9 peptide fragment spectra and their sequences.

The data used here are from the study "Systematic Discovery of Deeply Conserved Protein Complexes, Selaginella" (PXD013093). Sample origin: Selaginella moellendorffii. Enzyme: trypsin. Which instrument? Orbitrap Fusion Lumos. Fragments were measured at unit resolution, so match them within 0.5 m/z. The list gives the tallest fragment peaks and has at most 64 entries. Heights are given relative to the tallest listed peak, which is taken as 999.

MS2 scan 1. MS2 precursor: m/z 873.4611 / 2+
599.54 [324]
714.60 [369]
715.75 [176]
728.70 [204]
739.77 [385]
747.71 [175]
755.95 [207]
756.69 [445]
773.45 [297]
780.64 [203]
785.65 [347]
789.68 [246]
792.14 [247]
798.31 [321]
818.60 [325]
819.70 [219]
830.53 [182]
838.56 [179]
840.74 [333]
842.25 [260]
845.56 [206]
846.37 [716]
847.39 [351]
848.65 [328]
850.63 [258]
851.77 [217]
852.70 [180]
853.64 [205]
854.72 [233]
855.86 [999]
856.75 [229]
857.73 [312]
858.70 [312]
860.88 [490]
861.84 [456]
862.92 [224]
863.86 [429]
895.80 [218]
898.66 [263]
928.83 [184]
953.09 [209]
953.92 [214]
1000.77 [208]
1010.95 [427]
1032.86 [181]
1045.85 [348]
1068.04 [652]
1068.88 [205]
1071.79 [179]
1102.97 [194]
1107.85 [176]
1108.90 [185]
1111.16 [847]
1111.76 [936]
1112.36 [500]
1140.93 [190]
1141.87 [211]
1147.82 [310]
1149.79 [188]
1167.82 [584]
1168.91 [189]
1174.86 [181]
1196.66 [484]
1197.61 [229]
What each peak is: 599.54 (y6+), 714.60 (y7+ +D), 785.65 (y8+ +A), 898.66 (y9+ +L), 1045.85 (y10+ +F), 1174.86 (y11+ +E), 848.65 (b9+), 1032.86 (b11+ +LA), 1147.82 (b12+ +D), 830.53 (b9-H2O+), 715.75 (y7+ M+1)
Putative IDs:
#1 VGVTGASEFLADPNAGLK (probable, 90%)

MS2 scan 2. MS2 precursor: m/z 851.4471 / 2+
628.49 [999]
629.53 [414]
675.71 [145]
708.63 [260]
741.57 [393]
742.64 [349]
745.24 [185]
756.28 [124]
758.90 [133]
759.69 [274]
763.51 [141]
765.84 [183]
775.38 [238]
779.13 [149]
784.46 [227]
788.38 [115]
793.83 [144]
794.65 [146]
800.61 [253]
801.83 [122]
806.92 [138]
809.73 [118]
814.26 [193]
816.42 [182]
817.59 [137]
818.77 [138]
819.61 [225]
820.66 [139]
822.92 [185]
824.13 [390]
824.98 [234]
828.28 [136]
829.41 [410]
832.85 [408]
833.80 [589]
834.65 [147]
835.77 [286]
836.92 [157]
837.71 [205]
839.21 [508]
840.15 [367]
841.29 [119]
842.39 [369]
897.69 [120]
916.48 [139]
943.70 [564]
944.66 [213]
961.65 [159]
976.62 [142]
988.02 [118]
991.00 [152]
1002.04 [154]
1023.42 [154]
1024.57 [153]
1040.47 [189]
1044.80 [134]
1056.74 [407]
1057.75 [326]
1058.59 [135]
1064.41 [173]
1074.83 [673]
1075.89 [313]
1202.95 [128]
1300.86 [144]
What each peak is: 628.49 (y5+), 741.57 (y6+ +L), 943.70 (y8+ +SD), 1056.74 (y9+ +L), 961.65 (b9+), 1074.83 (b10+ +L), 1300.86 (b12+ +PE), 842.39 (precursor-H2O++), 629.53 (y5+ M+1), 944.66 (y8+ M+1), 1057.75 (y9+ M+1), 1075.89 (b10+ M+1)
Putative IDs:
#1 AFIANELSDLPEVQR (probable, 95%)

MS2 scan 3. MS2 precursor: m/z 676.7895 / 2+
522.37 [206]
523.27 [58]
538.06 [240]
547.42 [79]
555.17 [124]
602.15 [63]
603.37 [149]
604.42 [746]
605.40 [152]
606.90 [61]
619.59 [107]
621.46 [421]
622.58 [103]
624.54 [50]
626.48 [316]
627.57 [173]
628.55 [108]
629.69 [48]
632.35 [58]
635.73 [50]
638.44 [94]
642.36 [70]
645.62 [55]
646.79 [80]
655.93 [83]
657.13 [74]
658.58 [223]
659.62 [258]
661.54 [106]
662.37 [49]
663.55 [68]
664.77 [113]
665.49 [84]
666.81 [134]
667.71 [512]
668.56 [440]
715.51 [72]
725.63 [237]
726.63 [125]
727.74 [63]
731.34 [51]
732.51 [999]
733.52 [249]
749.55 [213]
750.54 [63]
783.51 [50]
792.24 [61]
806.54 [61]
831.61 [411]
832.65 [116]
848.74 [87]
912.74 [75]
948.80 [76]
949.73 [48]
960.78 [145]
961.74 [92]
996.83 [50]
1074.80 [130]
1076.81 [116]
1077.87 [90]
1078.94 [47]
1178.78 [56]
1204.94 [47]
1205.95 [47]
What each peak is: 547.42 (y4+), 604.42 (y5+ +G), 732.51 (y6+ +Q), 831.61 (y7+ +V), 1074.80 (y9+ +NE), 538.06 (y9++), 619.59 (y10++ +Y), 522.37 (b4+), 621.46 (b5+ +V), 749.55 (b6+ +Q), 806.54 (b7+ +G), 1178.78 (b10+ +DQE), 715.51 (y6-NH3+), 603.37 (b5-H2O+), 667.71 (precursor-H2O++), 523.27 (b4+ M+1), 605.40 (y5+ M+1), 622.58 (b5+ M+1), 733.52 (y6+ M+1), 750.54 (b6+ M+1), 832.65 (y7+ M+1)
Putative IDs:
#1 DYNEVQGDQER (secure, 99%)

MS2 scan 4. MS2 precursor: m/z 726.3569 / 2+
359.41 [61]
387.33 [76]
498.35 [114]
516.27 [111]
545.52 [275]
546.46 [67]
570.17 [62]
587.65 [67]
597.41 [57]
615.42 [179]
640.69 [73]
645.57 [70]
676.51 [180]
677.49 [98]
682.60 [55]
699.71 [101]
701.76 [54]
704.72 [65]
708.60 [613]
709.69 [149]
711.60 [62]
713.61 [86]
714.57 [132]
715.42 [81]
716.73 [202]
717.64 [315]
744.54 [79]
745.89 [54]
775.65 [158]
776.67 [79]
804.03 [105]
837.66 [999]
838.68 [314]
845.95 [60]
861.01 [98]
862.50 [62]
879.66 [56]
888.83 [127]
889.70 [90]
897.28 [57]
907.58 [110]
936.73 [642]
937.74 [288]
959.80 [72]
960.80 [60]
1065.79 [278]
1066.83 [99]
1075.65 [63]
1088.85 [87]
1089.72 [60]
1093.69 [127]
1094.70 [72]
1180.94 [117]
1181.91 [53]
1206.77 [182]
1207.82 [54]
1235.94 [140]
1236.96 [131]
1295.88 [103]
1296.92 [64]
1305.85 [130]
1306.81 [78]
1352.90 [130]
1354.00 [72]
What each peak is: 545.52 (y4+), 708.60 (y5+ +Y), 837.66 (y6+ +E), 936.73 (y7+ +V), 1065.79 (y8+ +E), 1295.88 (y10+ +DD), 1352.90 (y11+ +G), 387.33 (b4+), 516.27 (b5+ +E), 615.42 (b6+ +V), 744.54 (b7+ +E), 907.58 (b8+ +Y), 1093.69 (b9+ +W), 1206.77 (b10+ +I), 1305.85 (b11+ +V), 498.35 (b5-H2O+), 597.41 (b6-H2O+), 1075.65 (b9-H2O+), 879.66 (a8+), 717.64 (precursor-H2O++), 546.46 (y4+ M+1), 709.69 (y5+ M+1), 838.68 (y6+ M+1), 937.74 (y7+ M+1), 1066.83 (y8+ M+1), 1094.70 (b9+ M+1), 1207.82 (b10+ M+1), 1296.92 (y10+ M+1), 1306.81 (b11+ M+1), 1354.00 (y11+ M+1)
Putative IDs:
#1 VGDDEVEYWIVK (secure, 99%)

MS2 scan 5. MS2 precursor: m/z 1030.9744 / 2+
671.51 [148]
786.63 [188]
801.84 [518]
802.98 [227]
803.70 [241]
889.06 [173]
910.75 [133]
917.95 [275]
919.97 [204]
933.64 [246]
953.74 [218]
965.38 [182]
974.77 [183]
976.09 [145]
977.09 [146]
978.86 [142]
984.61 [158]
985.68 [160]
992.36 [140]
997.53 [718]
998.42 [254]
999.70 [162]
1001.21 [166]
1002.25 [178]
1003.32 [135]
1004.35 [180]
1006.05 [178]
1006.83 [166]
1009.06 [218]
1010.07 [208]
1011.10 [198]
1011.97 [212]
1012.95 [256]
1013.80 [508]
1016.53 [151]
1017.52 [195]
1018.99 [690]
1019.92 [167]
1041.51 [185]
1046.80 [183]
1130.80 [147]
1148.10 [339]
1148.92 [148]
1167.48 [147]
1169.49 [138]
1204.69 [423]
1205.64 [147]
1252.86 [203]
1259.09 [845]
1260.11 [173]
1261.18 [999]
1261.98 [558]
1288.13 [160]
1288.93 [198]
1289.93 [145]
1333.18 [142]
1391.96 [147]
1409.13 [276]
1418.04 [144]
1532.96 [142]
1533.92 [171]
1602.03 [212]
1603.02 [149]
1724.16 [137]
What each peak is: 671.51 (y5+), 933.64 (y7+ +FD), 889.06 (y14++), 997.53 (b10-H2O+)
Putative IDs:
#1 VGAGPFDENQLFDFADYR (probable, 90%)

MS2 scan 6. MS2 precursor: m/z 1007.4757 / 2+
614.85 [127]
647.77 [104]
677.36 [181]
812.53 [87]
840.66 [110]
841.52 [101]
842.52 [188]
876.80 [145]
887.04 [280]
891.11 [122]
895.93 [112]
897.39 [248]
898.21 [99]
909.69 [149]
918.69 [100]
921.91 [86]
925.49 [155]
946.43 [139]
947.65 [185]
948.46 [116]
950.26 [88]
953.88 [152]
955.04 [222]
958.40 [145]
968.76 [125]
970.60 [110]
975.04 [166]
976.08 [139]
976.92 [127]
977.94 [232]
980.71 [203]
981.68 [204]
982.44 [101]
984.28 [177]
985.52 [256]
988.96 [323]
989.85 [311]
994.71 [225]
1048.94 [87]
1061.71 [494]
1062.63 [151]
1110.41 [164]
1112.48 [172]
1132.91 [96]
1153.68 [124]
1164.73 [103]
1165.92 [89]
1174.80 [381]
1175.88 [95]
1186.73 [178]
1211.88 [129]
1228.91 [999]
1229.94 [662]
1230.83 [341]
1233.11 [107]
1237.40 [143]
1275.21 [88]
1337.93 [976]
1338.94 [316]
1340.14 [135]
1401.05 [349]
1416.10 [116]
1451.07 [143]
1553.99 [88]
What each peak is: 947.65 (y8+), 1061.71 (y9+ +N), 1174.80 (y10+ +I), 1337.93 (y11+ +Y), 677.36 (b6+), 840.66 (b7+ +Y), 812.53 (a7+), 948.46 (y8+ M+1), 1062.63 (y9+ M+1), 1175.88 (y10+ M+1), 1338.94 (y11+ M+1)
Putative IDs:
#1 IDGDYIYINTQQQAEDK (probable, 90%)

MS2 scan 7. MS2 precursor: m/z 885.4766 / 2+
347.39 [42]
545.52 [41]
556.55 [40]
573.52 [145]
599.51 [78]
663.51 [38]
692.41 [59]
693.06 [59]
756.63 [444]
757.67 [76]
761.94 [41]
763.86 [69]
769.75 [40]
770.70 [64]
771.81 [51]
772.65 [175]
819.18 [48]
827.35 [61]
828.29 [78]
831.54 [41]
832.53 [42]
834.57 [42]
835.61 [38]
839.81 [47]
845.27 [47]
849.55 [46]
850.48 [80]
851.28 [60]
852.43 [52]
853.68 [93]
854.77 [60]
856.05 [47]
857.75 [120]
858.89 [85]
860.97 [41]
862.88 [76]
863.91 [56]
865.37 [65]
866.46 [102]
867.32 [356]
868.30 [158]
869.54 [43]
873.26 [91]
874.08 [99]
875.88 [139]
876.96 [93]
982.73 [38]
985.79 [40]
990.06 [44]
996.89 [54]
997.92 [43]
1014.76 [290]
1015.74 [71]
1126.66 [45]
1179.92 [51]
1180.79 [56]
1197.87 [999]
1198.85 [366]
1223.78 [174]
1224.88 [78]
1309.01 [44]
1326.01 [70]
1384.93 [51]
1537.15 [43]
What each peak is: 347.39 (y3+ +LSK), 756.63 (y7+), 857.75 (y8+ +T), 985.79 (y9+ +Q), 1197.87 (y11+ +PD), 599.51 (y11++), 1326.01 (y12+ +Q), 663.51 (y12++), 772.65 (y14++ +FA), 573.52 (b5+), 1014.76 (b9+), 1537.15 (b14+), 556.55 (b5-NH3+), 858.89 (y8+ M+1), 1015.74 (b9+ M+1), 1198.85 (y11+ M+1)
Putative IDs:
#1 ILFAQPDQTPPTNLSK (secure, 99%)

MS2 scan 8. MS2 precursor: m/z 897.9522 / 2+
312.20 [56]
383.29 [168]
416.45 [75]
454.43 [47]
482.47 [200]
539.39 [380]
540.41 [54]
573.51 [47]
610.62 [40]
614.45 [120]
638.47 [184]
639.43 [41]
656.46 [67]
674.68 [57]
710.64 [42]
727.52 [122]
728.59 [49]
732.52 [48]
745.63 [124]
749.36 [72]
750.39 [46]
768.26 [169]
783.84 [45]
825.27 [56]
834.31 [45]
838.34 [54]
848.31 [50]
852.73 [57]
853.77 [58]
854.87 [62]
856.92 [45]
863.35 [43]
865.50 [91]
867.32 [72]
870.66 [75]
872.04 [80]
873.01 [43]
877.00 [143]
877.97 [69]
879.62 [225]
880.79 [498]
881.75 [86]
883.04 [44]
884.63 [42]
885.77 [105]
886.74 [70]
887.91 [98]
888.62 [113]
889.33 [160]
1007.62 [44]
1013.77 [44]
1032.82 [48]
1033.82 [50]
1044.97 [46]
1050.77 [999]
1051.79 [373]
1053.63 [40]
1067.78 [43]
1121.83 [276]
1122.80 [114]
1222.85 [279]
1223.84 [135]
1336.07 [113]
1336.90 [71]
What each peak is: 710.64 (y6+), 1050.77 (y9+ +PGW), 1121.83 (y10+ +A), 1222.85 (y11+ +T), 1336.07 (y12+ +L), 768.26 (y15++ +AGA), 573.51 (b6+), 745.63 (b8+ +TA), 879.62 (y7-NH3+), 1033.82 (y9-NH3+), 656.46 (b7-H2O+), 727.52 (b8-H2O+), 1067.78 (b11-H2O+), 889.33 (precursor-H2O++), 728.59 (b8-H2O+ M+1), 1051.79 (y9+ M+1), 1122.80 (y10+ M+1), 1223.84 (y11+ M+1), 1336.90 (y12+ M+1)
Putative IDs:
#1 MEAGALTAPGWIQNAHK (secure, 99%)

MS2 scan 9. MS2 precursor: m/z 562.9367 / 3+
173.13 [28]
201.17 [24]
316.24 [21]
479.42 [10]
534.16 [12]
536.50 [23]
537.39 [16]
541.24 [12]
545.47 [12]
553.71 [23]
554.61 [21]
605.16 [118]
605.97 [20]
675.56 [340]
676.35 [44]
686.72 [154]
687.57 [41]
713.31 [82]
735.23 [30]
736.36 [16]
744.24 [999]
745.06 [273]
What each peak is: 605.16 (y11++), 686.72 (y12++ +Y), 744.24 (y13++ +D), 201.17 (b2+ +SL), 316.24 (b3+ +D), 479.42 (b4+ +Y), 536.50 (b5+ +G), 173.13 (a2+)
Putative IDs:
#1 SLDYGANFAHM(ox)LGFK (probable, 90%)